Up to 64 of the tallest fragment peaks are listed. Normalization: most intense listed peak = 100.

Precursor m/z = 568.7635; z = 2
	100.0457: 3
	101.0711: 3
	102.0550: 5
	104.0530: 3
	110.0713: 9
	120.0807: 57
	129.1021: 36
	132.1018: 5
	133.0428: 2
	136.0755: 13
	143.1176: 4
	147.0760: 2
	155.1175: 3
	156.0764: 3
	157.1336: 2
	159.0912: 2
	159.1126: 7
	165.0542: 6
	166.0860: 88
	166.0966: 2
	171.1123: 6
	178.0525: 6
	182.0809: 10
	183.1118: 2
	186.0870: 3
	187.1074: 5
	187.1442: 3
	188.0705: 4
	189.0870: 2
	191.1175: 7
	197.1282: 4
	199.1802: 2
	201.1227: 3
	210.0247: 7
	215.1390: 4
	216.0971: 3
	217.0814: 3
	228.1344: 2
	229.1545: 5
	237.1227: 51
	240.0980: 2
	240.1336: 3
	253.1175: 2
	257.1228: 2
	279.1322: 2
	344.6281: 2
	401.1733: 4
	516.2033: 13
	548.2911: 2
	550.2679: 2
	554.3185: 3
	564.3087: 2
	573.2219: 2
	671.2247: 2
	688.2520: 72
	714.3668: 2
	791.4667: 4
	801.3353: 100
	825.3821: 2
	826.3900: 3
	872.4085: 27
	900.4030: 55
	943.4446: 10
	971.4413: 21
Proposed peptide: RDEDGDLVAF 99%
Mods: none; Formula: C48H73N13O19; Mass error: -1.9 ppm; Cleavages seen: 7 of 9; Source protein: Sequestosome-1 (SQSTM1, Q13501); Position in protein: 68-77; Organism: Homo sapiens; Order not fixed by the main ion series: R1-E3
Ions assigned:
| m/z | ion |
|---|---|
| 166.0860 | y1 |
| 237.1227 | y2 |
| 401.1733 | b3 |
| 516.2033 | b4 |
| 573.2219 | b5 |
| 688.2520 | b6 |
| 344.6281 | b6^2+ |
| 801.3353 | b7 |
| 900.4030 | b8 |
| 971.4413 | b9 |
| 671.2247 | b6-NH3 |
| 872.4085 | a8 |
| 943.4446 | a9 |
| 143.1176 | VA-CO internal |
| 171.1123 | VA internal |
| 102.0550 | imm(E) |
| 120.0807 | imm(F) |

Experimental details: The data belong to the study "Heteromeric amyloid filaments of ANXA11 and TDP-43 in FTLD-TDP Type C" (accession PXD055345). The sample was prepared from Homo sapiens. The protease used was chymotrypsin. Instrument: Q Exactive Plus, HCD.